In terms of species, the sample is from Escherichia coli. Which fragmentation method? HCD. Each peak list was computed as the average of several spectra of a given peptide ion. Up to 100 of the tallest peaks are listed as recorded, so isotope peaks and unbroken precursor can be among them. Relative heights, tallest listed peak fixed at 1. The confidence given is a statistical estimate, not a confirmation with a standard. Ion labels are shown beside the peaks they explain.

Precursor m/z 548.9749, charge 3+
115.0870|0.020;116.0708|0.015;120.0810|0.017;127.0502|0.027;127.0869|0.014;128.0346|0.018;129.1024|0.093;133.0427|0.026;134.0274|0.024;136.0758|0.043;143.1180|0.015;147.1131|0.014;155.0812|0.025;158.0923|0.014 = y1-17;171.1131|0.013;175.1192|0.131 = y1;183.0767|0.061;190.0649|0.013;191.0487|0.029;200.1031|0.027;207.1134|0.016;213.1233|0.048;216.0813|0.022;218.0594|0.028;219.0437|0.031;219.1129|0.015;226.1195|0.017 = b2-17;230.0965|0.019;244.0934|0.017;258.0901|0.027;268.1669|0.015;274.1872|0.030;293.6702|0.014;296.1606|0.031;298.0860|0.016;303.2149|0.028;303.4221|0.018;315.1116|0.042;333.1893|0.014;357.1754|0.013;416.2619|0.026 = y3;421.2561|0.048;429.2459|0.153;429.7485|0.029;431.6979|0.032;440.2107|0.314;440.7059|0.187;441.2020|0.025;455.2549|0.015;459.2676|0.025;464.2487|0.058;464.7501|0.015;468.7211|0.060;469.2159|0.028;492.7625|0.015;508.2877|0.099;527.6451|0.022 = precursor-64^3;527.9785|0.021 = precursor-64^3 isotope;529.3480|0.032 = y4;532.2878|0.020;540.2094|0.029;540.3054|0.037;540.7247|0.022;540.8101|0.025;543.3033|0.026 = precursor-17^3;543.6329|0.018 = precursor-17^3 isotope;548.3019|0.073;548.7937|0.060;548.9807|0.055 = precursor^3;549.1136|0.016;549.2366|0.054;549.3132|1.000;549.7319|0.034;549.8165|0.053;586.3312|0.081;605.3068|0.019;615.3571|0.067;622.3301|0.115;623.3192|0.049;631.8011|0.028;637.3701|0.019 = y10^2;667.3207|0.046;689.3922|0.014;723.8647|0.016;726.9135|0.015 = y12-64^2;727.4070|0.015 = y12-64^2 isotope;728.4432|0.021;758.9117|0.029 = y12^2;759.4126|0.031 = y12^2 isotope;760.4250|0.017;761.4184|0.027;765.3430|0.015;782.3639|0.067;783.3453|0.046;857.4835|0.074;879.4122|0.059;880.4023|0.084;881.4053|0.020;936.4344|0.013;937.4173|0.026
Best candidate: KNEILEM(+15.99)NKLIQR (good)
Modified residues: oxidation on M7 | Calculated monoisotopic mass: 1643.9029 Da | Backbone bonds with an ion: 5 of 12